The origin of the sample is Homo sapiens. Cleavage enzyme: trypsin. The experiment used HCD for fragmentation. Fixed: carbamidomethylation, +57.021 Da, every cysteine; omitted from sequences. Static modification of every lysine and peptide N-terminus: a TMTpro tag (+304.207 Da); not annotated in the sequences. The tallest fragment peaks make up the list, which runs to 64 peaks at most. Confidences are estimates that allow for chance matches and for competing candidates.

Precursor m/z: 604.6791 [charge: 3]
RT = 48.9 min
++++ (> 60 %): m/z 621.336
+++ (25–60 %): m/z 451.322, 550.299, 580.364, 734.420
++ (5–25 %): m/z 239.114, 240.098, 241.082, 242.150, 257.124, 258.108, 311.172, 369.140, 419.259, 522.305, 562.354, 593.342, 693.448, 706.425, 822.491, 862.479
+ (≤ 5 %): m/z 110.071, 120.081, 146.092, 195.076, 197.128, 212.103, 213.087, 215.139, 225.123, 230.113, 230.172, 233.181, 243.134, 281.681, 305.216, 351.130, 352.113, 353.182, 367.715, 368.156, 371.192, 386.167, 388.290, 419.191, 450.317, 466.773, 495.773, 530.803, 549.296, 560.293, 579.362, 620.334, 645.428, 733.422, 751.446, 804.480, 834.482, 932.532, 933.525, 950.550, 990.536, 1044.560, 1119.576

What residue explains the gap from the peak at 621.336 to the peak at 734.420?
Observed 113.084, residue mass 113.084, matched to leucine or isoleucine (L/I).

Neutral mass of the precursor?
1811.015 Da, found by subtracting 1.00728 from the m/z and multiplying the difference by 3.

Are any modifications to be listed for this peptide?
No modifications to list.

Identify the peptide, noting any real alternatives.
NMAIQQELEK
Reliability: 0.99
Next best: none in contention

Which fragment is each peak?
{"y1": 451.322, "y2": 580.364, "y3": 693.448, "y4": 822.491, "y5": 950.550, "b1": 419.259, "b2": 550.299, "b3": 621.336, "b4": 734.420, "b5": 862.479, "b6": 990.536, "b7": 1119.576, "y2-H2O": 562.354, "y2-H2O++": 281.681, "y4-H2O": 804.480, "y5-H2O": 932.532, "y5-NH3": 933.525, "y5-H2O++": 466.773, "y6-H2O++": 530.803, "a2": 522.305, "a3": 593.342, "a4": 706.425, "a5": 834.482, "int(EL-CO)": 215.139, "int(EL-H2O)": 225.123, "int(QE-CO)": 230.113, "int(QE-H2O)": 240.098, "int(IQ)": 242.150, "int(EL)": 243.134, "int(QQ)": 257.124, "int(QE)": 258.108, "int(QEL-H2O)": 353.182, "int(QQE-H2O)": 368.156, "int(QEL)": 371.192, "int(QQE)": 386.167, "whole tag": 305.216}

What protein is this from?
STAM-binding protein (STAMBP, O95630), residues 135 to 144.

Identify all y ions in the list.
y1, y2, y3, y4 and y5.